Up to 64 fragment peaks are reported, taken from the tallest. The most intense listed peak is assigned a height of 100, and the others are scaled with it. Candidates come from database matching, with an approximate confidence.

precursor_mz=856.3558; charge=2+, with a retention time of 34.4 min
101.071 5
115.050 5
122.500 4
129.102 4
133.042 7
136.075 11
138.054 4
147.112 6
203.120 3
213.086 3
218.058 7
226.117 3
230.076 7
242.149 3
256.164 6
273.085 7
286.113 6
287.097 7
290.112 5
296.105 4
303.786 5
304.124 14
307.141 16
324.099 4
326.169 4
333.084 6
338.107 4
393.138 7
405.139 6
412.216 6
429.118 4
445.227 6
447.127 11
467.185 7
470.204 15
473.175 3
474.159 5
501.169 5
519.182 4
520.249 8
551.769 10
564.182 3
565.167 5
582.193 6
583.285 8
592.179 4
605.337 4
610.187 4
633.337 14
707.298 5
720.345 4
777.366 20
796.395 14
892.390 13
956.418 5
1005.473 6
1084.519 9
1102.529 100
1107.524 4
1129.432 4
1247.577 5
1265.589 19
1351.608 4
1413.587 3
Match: GGDGC(cam)YPLDGHLYC(cam)K (90%)
Calculated monoisotopic mass: 1710.7130 Da | Mass error: -9.3 ppm | Bond coverage: 13 of 14 | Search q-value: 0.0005 | Order taken from the database: none
Annotation: 1102.529 -> y9 | 777.366 -> y6 | 1265.589 -> y10 | 307.141 -> y2 | 470.204 -> y3 | 892.390 -> y7 | 136.075 -> immonium Y | 447.127 -> b5 | 551.769 -> y9++ | 1084.519 -> y9-H2O | 520.249 -> PLDGH internal | 583.285 -> y4 | 218.058 -> GC(cam) internal | 287.097 -> b4 | 230.076 -> b3 | 133.042 -> immonium C(cam) | 1005.473 -> y8 | 582.193 -> a6 | 333.084 -> DGC(cam) internal | 147.112 -> y1 | 115.050 -> b2 | 290.112 -> y2-NH3 | 1247.577 -> y10-H2O | 129.102 -> y1-H2O | 610.187 -> b6 | 592.179 -> b6-H2O | 720.345 -> y5 | 326.169 -> PLD internal | 296.105 -> C(cam)Y-CO internal | 324.099 -> C(cam)Y internal | 429.118 -> b5-H2O | 1129.432 -> b11

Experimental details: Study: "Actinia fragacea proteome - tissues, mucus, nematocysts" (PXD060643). Organism(s): Actinia fragacea. Recorded for this sample: extract: SDT buffer protein extract, trypsin digest. Peptides were generated by digestion with trypsin. Fragmentation was carried out by HCD, with Q Exactive HF as the instrument.